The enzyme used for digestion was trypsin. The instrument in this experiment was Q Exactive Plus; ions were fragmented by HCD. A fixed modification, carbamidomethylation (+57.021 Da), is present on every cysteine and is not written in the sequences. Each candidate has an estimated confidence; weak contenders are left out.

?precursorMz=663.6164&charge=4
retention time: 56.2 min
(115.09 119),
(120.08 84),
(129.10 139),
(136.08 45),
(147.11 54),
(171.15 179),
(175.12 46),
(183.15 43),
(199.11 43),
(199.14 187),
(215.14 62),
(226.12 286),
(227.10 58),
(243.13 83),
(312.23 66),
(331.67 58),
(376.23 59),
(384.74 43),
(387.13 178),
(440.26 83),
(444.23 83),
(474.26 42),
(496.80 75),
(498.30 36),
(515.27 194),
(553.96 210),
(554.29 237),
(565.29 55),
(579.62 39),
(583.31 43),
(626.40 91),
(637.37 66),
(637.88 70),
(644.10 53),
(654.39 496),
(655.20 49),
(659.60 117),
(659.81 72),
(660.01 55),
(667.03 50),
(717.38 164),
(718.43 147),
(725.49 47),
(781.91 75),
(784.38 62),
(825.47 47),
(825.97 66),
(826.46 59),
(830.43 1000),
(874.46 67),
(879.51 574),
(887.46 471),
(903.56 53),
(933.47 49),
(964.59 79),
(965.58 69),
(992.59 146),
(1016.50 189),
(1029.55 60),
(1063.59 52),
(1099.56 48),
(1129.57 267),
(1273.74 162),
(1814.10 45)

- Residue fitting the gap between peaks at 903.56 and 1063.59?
  A difference of 160.03 is observed; it matches cysteine (C) with carbamidomethylation, residue mass 160.03.

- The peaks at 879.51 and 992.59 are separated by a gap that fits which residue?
  Gap 113.08: leucine or isoleucine (L/I), residue mass 113.08.

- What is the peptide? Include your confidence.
  TLRPSVPQIPECPICGKPFLTLK
Estimated probability: 0.99
Other candidates: none in contention

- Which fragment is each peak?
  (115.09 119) [none],
(120.08 84) [Imm-F],
(129.10 139) [y1-H2O],
(136.08 45) [none],
(147.11 54) [y1],
(171.15 179) [none],
(175.12 46) [none],
(183.15 43) [none],
(199.11 43) [internal PE-CO],
(199.14 187) [none],
(215.14 62) [b2],
(226.12 286) [internal PQ],
(227.10 58) [internal PE],
(243.13 83) [none],
(312.23 66) [none],
(331.67 58) [none],
(376.23 59) [b7++],
(384.74 43) [none],
(387.13 178) [internal PEC],
(440.26 83) [b8++],
(444.23 83) [none],
(474.26 42) [none],
(496.80 75) [b9++],
(498.30 36) [none],
(515.27 194) [none],
(553.96 210) [y14+++],
(554.29 237) [y14+++ isotope],
(565.29 55) [none],
(579.62 39) [none],
(583.31 43) [none],
(626.40 91) [a6],
(637.37 66) [y11++],
(637.88 70) [none],
(644.10 53) [none],
(654.39 496) [b6],
(655.20 49) [none],
(659.60 117) [none],
(659.81 72) [none],
(660.01 55) [none],
(667.03 50) [none],
(717.38 164) [y12++],
(718.43 147) [none],
(725.49 47) [none],
(781.91 75) [y13++],
(784.38 62) [none],
(825.47 47) [none],
(825.97 66) [none],
(826.46 59) [none],
(830.43 1000) [y14++],
(874.46 67) [none],
(879.51 574) [b8],
(887.46 471) [none],
(903.56 53) [y8],
(933.47 49) [none],
(964.59 79) [a9],
(965.58 69) [none],
(992.59 146) [b9],
(1016.50 189) [none],
(1029.55 60) [none],
(1063.59 52) [y9],
(1099.56 48) [none],
(1129.57 267) [none],
(1273.74 162) [y11],
(1814.10 45) [none]